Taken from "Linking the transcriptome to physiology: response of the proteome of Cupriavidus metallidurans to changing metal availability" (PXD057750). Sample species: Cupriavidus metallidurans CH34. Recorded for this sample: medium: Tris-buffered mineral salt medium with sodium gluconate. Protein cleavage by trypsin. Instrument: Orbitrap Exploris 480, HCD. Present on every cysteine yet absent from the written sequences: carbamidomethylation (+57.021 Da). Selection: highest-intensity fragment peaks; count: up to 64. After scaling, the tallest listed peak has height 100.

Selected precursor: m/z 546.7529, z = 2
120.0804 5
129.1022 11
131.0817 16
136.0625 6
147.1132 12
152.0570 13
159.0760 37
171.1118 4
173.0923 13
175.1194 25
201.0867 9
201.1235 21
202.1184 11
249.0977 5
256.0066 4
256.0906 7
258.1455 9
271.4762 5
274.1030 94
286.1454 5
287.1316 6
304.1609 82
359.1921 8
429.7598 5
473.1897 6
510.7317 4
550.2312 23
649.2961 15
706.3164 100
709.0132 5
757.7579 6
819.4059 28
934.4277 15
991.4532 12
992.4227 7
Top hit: TGDIGVMDER
Estimated probability: 99%
Next best: none in contention
Mods: none; Chemical formula: C43H73N13O18S; Monoisotopic mass: 1091.4917 Da; Mass error: -0.4 ppm; Backbone bonds with an ion: 8 of 9; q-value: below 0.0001; Source protein: Long-chain-fatty-acid--CoA ligase (fadD, Q1LIK6); Location: 440-449; Taxon: Cupriavidus metallidurans; Measured neutral mass: 1091.491 Da
Identified fragments:
y1+: 175.1194
y2+: 304.1609
y4+: 550.2312
y5+: 649.2961
y6+: 706.3164
y7+: 819.4059
y8+: 934.4277
y9+: 991.4532
b2+: 159.0760
b3+: 274.1030
y2-NH3+: 287.1316
b3-H2O+: 256.0906
a2+: 131.0817
int(IG): 171.1118